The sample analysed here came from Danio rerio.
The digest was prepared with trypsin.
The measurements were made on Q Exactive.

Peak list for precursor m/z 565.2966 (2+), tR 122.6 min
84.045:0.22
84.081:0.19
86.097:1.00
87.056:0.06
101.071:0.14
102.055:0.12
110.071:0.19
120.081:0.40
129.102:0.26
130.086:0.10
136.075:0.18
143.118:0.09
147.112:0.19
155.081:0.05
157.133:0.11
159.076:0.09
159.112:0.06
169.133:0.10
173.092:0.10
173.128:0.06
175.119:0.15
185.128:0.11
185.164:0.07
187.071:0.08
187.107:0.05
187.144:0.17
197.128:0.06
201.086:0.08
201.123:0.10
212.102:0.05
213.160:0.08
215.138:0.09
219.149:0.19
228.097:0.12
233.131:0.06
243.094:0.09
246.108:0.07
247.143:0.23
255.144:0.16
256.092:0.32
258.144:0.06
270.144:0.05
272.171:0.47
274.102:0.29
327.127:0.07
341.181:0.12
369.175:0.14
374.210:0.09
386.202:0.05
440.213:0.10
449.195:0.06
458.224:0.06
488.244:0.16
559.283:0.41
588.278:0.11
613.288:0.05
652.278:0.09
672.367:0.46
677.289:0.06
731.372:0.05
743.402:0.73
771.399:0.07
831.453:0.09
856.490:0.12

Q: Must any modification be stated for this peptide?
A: No, there is none to report.

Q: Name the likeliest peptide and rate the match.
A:
  DGTIAIASEPR 99%

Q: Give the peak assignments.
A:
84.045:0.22 [imm E-18]
84.081:0.19 [unknown]
86.097:1.00 [imm L/I]
87.056:0.06 [unknown]
101.071:0.14 [unknown]
102.055:0.12 [imm E]
110.071:0.19 [unknown]
120.081:0.40 [unknown]
129.102:0.26 [unknown]
130.086:0.10 [unknown]
136.075:0.18 [unknown]
143.118:0.09 [unknown]
147.112:0.19 [unknown]
155.081:0.05 [unknown]
157.133:0.11 [int IA-28]
159.076:0.09 [int GT]
159.112:0.06 [unknown]
169.133:0.10 [unknown]
173.092:0.10 [unknown]
173.128:0.06 [unknown]
175.119:0.15 [y1]
185.128:0.11 [int IA]
185.164:0.07 [unknown]
187.071:0.08 [unknown]
187.107:0.05 [unknown]
187.144:0.17 [int TI-28]
197.128:0.06 [int TI-18]
201.086:0.08 [unknown]
201.123:0.10 [unknown]
212.102:0.05 [unknown]
213.160:0.08 [unknown]
215.138:0.09 [int TI]
219.149:0.19 [unknown]
228.097:0.12 [unknown]
233.131:0.06 [unknown]
243.094:0.09 [unknown]
246.108:0.07 [a3]
247.143:0.23 [unknown]
255.144:0.16 [y2-17]
256.092:0.32 [b3-18]
258.144:0.06 [unknown]
270.144:0.05 [unknown]
272.171:0.47 [y2]
274.102:0.29 [b3]
327.127:0.07 [unknown]
341.181:0.12 [unknown]
369.175:0.14 [b4-18]
374.210:0.09 [unknown]
386.202:0.05 [unknown]
440.213:0.10 [b5-18]
449.195:0.06 [unknown]
458.224:0.06 [b5]
488.244:0.16 [y4]
559.283:0.41 [y5]
588.278:0.11 [unknown]
613.288:0.05 [unknown]
652.278:0.09 [unknown]
672.367:0.46 [y6]
677.289:0.06 [unknown]
731.372:0.05 [unknown]
743.402:0.73 [y7]
771.399:0.07 [unknown]
831.453:0.09 [unknown]
856.490:0.12 [y8]

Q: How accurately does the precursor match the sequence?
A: Error in ppm: +1.0 (calculated m/z 565.2960).